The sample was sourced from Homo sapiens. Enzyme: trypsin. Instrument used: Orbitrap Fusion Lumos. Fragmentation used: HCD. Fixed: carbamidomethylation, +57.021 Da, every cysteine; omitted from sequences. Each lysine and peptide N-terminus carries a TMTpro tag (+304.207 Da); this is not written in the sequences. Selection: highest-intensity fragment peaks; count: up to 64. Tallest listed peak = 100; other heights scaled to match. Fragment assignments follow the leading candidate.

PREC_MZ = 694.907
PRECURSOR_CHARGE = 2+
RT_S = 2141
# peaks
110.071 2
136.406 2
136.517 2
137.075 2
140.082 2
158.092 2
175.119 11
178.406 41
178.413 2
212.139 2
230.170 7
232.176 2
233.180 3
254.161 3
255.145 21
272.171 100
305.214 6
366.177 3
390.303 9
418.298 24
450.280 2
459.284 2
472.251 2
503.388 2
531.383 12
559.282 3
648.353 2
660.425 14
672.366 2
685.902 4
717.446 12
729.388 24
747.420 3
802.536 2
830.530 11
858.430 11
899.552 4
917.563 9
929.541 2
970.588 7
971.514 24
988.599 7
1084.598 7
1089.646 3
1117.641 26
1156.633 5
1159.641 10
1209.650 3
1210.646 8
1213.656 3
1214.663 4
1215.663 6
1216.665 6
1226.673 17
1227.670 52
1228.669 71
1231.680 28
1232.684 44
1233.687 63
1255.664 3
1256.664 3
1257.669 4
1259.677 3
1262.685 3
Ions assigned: 175.119 y1 +R, 272.171 y2 +P, 472.251 y4 +AE, 559.282 y5 +S, 672.366 y6 +L, 729.388 y7 +G, 858.430 y8 +E, 971.514 y9 +I, 418.298 b1 +L, 531.383 b2 +I, 660.425 b3 +E, 717.446 b4 +G, 830.530 b5 +L, 917.563 b6 +S, 988.599 b7 +A, 1117.641 b8 +E, 158.092 y1-17, 254.161 y2-18, 255.145 y2-17, 899.552 b6-18, 970.588 b7-18, 390.303 a1, 503.388 a2, 802.536 a5, 1089.646 a8, 685.902 precursor-18^2, 305.214 intact tag
Candidates:
1) LIEGLSAEPR 0.99
Formula: C55[13C]7H106N14[15N]2O19
Theoretical neutral mass: 1387.7996 Da
Share of listed intensity explained: 46%
Bonds covered: 9 of 9
Taxon: Homo sapiens
Neutral mass: 1387.799 Da
Specificity: one end was not made by the enzyme
Stretches of unproven order: none